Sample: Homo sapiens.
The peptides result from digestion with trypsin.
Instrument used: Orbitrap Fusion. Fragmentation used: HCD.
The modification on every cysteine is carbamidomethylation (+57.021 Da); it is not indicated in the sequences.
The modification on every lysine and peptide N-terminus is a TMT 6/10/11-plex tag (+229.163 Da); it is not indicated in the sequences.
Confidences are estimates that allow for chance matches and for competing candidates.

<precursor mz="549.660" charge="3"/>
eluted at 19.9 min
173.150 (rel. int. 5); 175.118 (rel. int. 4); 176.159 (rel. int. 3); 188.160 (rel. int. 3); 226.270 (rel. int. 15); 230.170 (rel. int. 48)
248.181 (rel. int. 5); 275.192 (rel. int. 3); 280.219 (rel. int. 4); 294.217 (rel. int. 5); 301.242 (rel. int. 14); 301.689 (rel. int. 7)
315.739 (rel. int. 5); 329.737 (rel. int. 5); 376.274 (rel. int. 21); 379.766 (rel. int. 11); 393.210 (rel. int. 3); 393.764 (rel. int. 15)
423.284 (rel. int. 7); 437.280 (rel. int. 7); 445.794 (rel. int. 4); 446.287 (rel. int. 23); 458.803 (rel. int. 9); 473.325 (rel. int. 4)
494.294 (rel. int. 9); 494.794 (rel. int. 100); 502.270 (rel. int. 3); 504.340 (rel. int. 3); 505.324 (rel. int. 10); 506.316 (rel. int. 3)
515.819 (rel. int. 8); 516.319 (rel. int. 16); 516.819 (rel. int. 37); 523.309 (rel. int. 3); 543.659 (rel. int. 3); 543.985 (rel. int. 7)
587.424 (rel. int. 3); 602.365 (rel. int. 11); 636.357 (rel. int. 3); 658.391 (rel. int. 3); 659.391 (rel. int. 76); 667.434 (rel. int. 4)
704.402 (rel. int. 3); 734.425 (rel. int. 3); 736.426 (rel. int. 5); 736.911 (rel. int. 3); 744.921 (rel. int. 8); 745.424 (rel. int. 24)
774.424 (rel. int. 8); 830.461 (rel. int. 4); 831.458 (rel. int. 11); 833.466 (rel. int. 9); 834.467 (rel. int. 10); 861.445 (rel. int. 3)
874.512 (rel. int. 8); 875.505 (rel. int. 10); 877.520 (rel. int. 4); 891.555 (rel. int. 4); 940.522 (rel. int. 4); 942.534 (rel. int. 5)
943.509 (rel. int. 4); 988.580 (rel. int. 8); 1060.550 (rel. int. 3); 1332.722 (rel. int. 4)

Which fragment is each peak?
230.170 is whole tag, 294.217 is b(1)++, 301.689 is y(3)++, 329.737 is b(2)++, 376.274 is y(1), 393.764 is b(3)++, 437.280 is b(4)++, 494.794 is b(5)++, 505.324 is y(2), 523.309 is b(6)++, 543.659 is precursor-H2O+++, 543.985 is precursor-NH3+++, 587.424 is b(1), 602.365 is y(3), 636.357 is b(8)++, 659.391 is y(4), 774.424 is y(5), 861.445 is y(6), 988.580 is b(5), 1060.550 is y(8)

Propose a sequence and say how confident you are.
KAQSN[Deamidated]GPEK, 99%

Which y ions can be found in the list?
y1, y2, y3, y4, y5, y6 and y8.